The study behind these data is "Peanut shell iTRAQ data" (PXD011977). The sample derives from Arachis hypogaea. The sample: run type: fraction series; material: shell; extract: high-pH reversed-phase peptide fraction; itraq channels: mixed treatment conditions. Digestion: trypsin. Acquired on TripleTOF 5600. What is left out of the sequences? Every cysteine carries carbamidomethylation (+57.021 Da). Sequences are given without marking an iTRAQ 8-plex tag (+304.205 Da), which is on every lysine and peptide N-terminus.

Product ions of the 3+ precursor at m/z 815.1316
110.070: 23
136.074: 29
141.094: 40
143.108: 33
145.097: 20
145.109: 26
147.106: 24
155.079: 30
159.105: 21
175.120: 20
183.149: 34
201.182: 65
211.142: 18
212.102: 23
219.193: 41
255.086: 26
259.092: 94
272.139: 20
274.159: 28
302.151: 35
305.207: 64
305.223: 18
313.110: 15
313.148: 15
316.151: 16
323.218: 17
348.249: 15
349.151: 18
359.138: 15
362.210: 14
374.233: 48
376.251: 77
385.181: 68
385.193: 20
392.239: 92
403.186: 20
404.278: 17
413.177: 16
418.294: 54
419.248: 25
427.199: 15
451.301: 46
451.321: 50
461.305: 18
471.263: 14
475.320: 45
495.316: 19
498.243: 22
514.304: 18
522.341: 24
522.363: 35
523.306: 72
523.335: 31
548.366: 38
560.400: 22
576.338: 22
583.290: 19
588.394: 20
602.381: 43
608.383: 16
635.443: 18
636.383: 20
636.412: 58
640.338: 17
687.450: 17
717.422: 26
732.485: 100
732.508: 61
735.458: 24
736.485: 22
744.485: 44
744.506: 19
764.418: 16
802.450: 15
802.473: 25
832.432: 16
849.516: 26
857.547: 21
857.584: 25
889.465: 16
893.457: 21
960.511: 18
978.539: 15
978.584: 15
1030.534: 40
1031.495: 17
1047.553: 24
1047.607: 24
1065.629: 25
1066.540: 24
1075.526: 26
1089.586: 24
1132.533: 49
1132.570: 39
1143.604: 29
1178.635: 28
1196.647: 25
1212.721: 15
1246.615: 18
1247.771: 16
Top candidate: AFLVNESMPGFTLPLAK, probability 0.99
Precursor error: -3.1 ppm
Matched intensity: 17%
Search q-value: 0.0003
Protein: PWWP domain-containing protein (Ahy_A05g023441, A0A445D3X3)
Measured neutral mass: 2442.373 Da
Explained peaks: {"a_1": 348.249, "b_1": 376.251, "y_1": 451.321, "a_2": 495.316, "y_2": 522.363, "y_3": 635.443, "b_3": 636.412, "y_4": 732.485, "b_4": 735.458, "b_5": 849.516, "b_6": 978.539, "b_8-H2O": 1178.635, "b_8": 1196.647, "y_9": 1247.771}